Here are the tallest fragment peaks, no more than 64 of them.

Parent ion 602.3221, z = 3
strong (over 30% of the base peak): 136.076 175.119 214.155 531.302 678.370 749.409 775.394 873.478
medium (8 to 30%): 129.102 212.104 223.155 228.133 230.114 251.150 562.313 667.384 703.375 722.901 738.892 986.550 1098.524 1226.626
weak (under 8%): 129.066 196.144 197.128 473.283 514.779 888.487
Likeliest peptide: GATVHIKGEYAFGWLR
Probability correct: 99%
Mods: none
Elemental formula: C85H125N23O21
Precursor mass error: +1.3 ppm
Backbone bonds with an ion: 9 of 15
Source protein: Peptide chain release factor 2 (prfB, A0A140FW22)
Observed mass: 1803.944 Da
Order taken from the database: G1-A2, H5-I6, G8-Y10, G13-L15
Ions assigned: y1 = 175.12; y4 = 531.30; y5 = 678.37; y6 = 749.41; y9 = 1098.52; y10 = 1226.63; y12++ = 738.89; b2 = 129.07; b3 = 230.11; b3-H2O = 212.10; int. HI-CO = 223.16; int. HI = 251.15; Imm-Y = 136.08

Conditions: Origin (species): Pseudomonas putida KT2440. Conditions of this sample: strain: PaW85 (KT2440 isogenic); material: whole cells; genotype: rluA deletion; medium: M9 glucose + casamino acids; time: mid-log phase. Protease: trypsin. MS used: LTQ Orbitrap XL.